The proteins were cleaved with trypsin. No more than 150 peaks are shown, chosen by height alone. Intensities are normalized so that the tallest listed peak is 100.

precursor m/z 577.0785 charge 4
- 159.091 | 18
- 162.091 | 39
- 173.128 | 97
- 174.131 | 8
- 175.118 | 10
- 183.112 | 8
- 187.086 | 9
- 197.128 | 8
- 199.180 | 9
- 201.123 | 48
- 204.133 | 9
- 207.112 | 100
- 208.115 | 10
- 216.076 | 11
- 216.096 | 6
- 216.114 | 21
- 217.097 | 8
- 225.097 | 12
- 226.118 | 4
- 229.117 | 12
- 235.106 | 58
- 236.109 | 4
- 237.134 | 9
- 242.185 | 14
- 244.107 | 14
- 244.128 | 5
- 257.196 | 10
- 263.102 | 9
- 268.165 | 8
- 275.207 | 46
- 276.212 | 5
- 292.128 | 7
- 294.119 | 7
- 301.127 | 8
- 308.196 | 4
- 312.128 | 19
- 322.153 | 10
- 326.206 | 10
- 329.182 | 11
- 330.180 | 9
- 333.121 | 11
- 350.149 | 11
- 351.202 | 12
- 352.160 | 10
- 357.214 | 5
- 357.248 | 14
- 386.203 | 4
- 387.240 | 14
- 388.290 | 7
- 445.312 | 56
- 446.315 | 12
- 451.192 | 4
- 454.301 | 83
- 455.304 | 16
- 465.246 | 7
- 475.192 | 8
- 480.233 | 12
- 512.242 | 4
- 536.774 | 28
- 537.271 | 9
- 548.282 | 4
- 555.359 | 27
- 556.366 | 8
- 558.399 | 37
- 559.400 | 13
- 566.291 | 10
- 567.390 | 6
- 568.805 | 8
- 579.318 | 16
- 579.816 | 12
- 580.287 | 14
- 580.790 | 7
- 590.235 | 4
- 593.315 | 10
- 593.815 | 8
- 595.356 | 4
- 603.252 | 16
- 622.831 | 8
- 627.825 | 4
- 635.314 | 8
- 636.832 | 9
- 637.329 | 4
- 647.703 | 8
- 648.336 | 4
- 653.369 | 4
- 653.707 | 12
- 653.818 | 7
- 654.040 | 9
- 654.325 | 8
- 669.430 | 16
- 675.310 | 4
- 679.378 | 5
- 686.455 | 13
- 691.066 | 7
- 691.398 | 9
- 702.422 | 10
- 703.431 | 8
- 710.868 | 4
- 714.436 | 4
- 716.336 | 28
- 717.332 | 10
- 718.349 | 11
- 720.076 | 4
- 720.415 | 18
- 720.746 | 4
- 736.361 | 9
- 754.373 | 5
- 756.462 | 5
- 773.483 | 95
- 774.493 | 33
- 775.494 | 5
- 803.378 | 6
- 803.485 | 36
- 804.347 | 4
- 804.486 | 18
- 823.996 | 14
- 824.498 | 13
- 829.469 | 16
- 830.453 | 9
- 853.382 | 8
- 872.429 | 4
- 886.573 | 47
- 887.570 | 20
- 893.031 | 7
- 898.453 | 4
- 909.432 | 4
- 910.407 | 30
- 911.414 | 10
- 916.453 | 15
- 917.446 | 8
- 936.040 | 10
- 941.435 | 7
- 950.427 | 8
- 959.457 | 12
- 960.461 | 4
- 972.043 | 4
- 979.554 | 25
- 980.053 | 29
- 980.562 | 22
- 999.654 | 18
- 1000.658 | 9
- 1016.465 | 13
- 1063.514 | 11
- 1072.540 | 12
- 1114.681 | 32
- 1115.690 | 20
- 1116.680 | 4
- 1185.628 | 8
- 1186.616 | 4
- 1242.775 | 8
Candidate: FSISSHYQLKDILSQLGIKK - very high, 99%
Molecular formula: C106H173N27O30; Calculated monoisotopic mass: 2304.2842 Da; Explained intensity: 43%; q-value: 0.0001; Precursor neutral mass: 2304.285 Da
Fragment ions: a2 207.112, y7 773.483, b2 235.106, y4 445.312, y8 886.573, y2 275.207, y5 558.399, y7 M+1 774.493, y10 1114.681, y17++ M+1 980.053, y17++ 979.554, y17++ M+2 980.562, y10 M+1 1115.690, y8 M+1 887.570, internal SSH 312.128, y9 999.654, y6-NH3 669.430, y14++ 823.996, y14++ M+1 824.498, y5 M+1 559.400, y6 686.455, y4 M+1 446.315, b9 1063.514, internal LSQ 329.182, y16++ 936.040, y2-H2O 257.196, a2 M+1 208.115, y9 M+1 1000.658, y18+++ M+1 691.398, b3-H2O 330.180, b2-H2O 217.097, internal SSHY 475.192, y11 1242.775, b11++ M+1 654.325, b8 950.427, y18+++ 691.066, internal SSH-H2O 294.119, b11++ 653.818, y3 388.290, internal LKD 357.214, y7 M+2 775.494, y7-NH3 756.462, y2 M+1 276.212, y19+++ 720.076, y15+++ 595.356, b2 M+1 236.109, internal SQLG 386.203, y17+++ 653.369